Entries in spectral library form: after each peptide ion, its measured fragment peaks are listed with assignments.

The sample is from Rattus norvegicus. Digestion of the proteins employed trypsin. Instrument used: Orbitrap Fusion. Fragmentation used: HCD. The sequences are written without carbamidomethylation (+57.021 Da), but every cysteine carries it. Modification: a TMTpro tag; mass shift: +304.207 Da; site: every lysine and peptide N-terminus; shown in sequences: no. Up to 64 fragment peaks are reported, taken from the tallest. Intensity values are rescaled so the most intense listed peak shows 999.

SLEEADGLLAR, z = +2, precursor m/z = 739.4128
- 120.08 | 36
- 136.08 | 19
- 158.09 | 68 y1-NH3
- 175.12 | 225 y1
- 185.13 | 22 internal-LA
- 199.11 | 19
- 227.10 | 26
- 229.13 | 51 y2-NH3
- 230.17 | 136
- 233.18 | 34
- 246.16 | 40 y2
- 284.20 | 46 internal-GLL
- 305.21 | 137 whole tag
- 323.22 | 35
- 342.21 | 43 y3-NH3
- 355.23 | 20 internal-GLLA
- 359.24 | 22 y3
- 374.24 | 23
- 388.29 | 41
- 390.30 | 33
- 392.25 | 99 b1
- 418.30 | 80
- 424.29 | 33
- 451.32 | 285
- 452.28 | 73
- 485.19 | 20
- 489.27 | 23
- 495.10 | 30
- 505.33 | 50 b2
- 512.32 | 32 y5-NH3
- 529.35 | 999 y5
- 531.38 | 29
- 539.31 | 20
- 553.33 | 22
- 564.40 | 52
- 566.35 | 28
- 581.32 | 58
- 586.30 | 32
- 634.37 | 78 b3
- 644.37 | 19 y6
- 660.43 | 27
- 715.41 | 85 y7
- 721.27 | 20
- 763.42 | 68 b4
- 789.47 | 33
- 834.45 | 26 b5
- 844.45 | 60 y8
- 897.50 | 35
- 917.53 | 35
- 949.48 | 75 b6
- 1006.50 | 110 b7
- 1086.58 | 27 y10
- 1119.58 | 31 b8
- 1173.61 | 22
- 1248.65 | 19
- 1299.66 | 29
- 1300.66 | 41
- 1302.67 | 18
- 1303.67 | 29
- 1305.68 | 39
- 1316.68 | 60
- 1317.68 | 121
- 1320.69 | 111
- 1322.70 | 141
Reliability: confident

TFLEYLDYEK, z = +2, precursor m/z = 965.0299
- 120.08 | 161 imm F
- 136.08 | 198 imm Y
- 158.09 | 133
- 175.12 | 195
- 175.16 | 72
- 179.17 | 89
- 197.13 | 79
- 201.12 | 63
- 221.13 | 66
- 226.12 | 81
- 230.17 | 598
- 232.18 | 145
- 233.18 | 185
- 243.13 | 81 internal-LE
- 248.19 | 109
- 274.19 | 80
- 288.20 | 223
- 305.21 | 617 whole tag
- 323.22 | 62
- 348.26 | 68
- 362.24 | 192
- 362.27 | 90
- 376.25 | 91
- 378.27 | 164 a1
- 388.25 | 167
- 388.29 | 239
- 390.30 | 93
- 392.25 | 151
- 399.24 | 67
- 406.26 | 915 b1
- 406.28 | 95
- 418.30 | 173
- 451.32 | 983 y1
- 475.32 | 152
- 505.24 | 71
- 525.34 | 240 a2
- 533.33 | 64
- 535.32 | 205 b2-H2O
- 553.33 | 709 b2
- 562.35 | 71 y2-H2O
- 574.39 | 119
- 580.36 | 360 y2
- 622.34 | 73
- 638.42 | 119 a3
- 666.42 | 481 b3
- 720.82 | 65
- 743.43 | 604 y3
- 751.38 | 65
- 767.46 | 124 a4
- 795.46 | 999 b4
- 820.40 | 65
- 858.45 | 378 y4
- 862.52 | 73
- 930.53 | 186 a5
- 958.52 | 383 b5
- 971.54 | 122 y5
- 1100.91 | 66
- 1134.60 | 134 y6
- 1186.63 | 366 b7
- 1349.69 | 88 b8
- 1478.74 | 116 b9
- 1655.97 | 66
- 1768.92 | 96
- 1773.93 | 98
Reliability: confident

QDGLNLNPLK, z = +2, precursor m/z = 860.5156
- 120.08 | 118
- 158.09 | 55
- 169.13 | 234
- 175.12 | 155
- 197.13 | 225
- 200.10 | 86
- 215.14 | 103
- 216.10 | 73
- 228.13 | 60 internal-LN
- 230.17 | 254
- 233.18 | 180
- 240.10 | 55
- 240.13 | 141
- 262.12 | 111
- 284.16 | 59
- 305.21 | 330 whole tag
- 322.24 | 78
- 325.19 | 59 internal-LNP
- 329.18 | 70
- 348.26 | 77
- 352.70 | 88
- 357.21 | 64
- 363.17 | 65
- 376.25 | 94
- 385.26 | 112
- 388.29 | 179
- 404.28 | 143
- 405.28 | 63 a1
- 420.24 | 85
- 433.27 | 421 b1
- 451.32 | 966 y1
- 461.30 | 72
- 482.27 | 65
- 504.31 | 198
- 548.30 | 555 b2
- 564.41 | 62 y2
- 575.35 | 116
- 605.32 | 221 b3
- 643.45 | 51 y3-H2O
- 646.87 | 62
- 661.46 | 999 y3
- 663.33 | 127
- 683.38 | 92
- 690.41 | 196 a4
- 704.39 | 279
- 718.41 | 301 b4
- 758.47 | 64 y4-NH3
- 761.43 | 60
- 775.43 | 138
- 775.50 | 207 y4
- 804.45 | 74 a5
- 832.45 | 478 b5
- 903.49 | 149
- 917.54 | 57 a6
- 918.50 | 52
- 920.51 | 53
- 945.53 | 192 b6
- 988.47 | 59
- 1002.63 | 70 y6
- 1031.54 | 97
- 1042.55 | 82 b7-NH3
- 1059.58 | 393 b7
- 1563.90 | 52
- 1565.90 | 59
Reliability: confident

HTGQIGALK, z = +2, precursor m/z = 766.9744
- 145.14 | 75
- 149.16 | 46
- 173.15 | 44
- 175.12 | 64
- 179.17 | 56
- 212.54 | 410
- 212.55 | 151
- 230.17 | 361
- 231.16 | 49
- 232.18 | 131
- 233.13 | 46
- 233.18 | 176
- 239.11 | 46
- 248.19 | 146
- 251.20 | 56
- 263.11 | 126
- 301.56 | 53
- 305.21 | 487 whole tag
- 322.24 | 55
- 323.23 | 65
- 364.25 | 51
- 374.24 | 141
- 376.25 | 70
- 388.29 | 123
- 392.25 | 999
- 414.28 | 412 a1
- 420.24 | 84
- 442.27 | 636 b1
- 451.32 | 680 y1
- 459.32 | 97
- 475.32 | 50
- 477.34 | 357
- 487.32 | 265
- 499.29 | 113
- 505.33 | 746
- 515.33 | 53 a2
- 543.32 | 212 b2
- 564.40 | 282 y2
- 590.27 | 45
- 600.34 | 95 b3
- 617.37 | 112
- 635.44 | 127 y3
- 692.46 | 395 y4
- 700.41 | 126 a4
- 703.43 | 266
- 710.39 | 89 b4-H2O
- 728.40 | 506 b4
- 749.39 | 73
- 805.55 | 181 y5
- 813.49 | 108 a5
- 841.49 | 221 b5
- 898.51 | 214 b6
- 916.58 | 58 y6-NH3
- 969.54 | 198 b7
- 990.63 | 174 y7
- 1082.63 | 97 b8
- 1091.67 | 72 y8
- 1228.73 | 67
- 1354.78 | 57
- 1371.80 | 84
- 1372.80 | 124
- 1375.81 | 71
- 1376.82 | 141
- 1377.82 | 173
Reliability: confident

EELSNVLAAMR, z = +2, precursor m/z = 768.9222
- 158.09 | 157 y1-NH3
- 174.07 | 75
- 175.09 | 51
- 175.12 | 607 y1
- 185.13 | 44 internal-LA
- 202.08 | 84 internal-SN
- 230.17 | 138
- 233.18 | 66
- 289.13 | 154 y2-NH3
- 301.15 | 77 internal-SNV
- 305.21 | 78 whole tag
- 306.16 | 84 y2
- 360.17 | 94 y3-NH3
- 377.20 | 120 y3
- 406.26 | 122 a1
- 414.23 | 60 internal-LSNV
- 430.23 | 50
- 431.21 | 60 y4-NH3
- 434.26 | 314 b1
- 448.23 | 167 y4
- 488.77 | 128
- 525.27 | 70
- 535.30 | 65 a2
- 543.28 | 59
- 544.29 | 54 y5-NH3
- 561.32 | 142 y5
- 563.30 | 378 b2
- 660.39 | 117 y6
- 676.38 | 209 b3
- 745.40 | 113 b4-H2O
- 757.40 | 91 y7-NH3
- 763.42 | 94 b4
- 774.43 | 103 y7
- 804.38 | 48
- 849.46 | 53 a5
- 859.45 | 81 b5-H2O
- 861.46 | 187 y8
- 877.46 | 564 b5
- 948.53 | 49 a6
- 974.54 | 344 y9
- 976.53 | 288 b6
- 1089.61 | 75 b7
- 1103.59 | 354 y10
- 1160.65 | 57 b8
- 1232.62 | 43
- 1233.63 | 46
- 1289.65 | 55
- 1304.67 | 42
- 1305.66 | 47
- 1307.67 | 108
- 1358.68 | 219
- 1359.68 | 234
- 1361.68 | 95
- 1362.69 | 156
- 1363.69 | 178
- 1364.70 | 313
- 1375.70 | 526
- 1376.70 | 757
- 1379.71 | 330
- 1380.71 | 590
- 1381.72 | 964
- 1382.72 | 999
- 1404.70 | 42
- 1409.71 | 51
Reliability: confident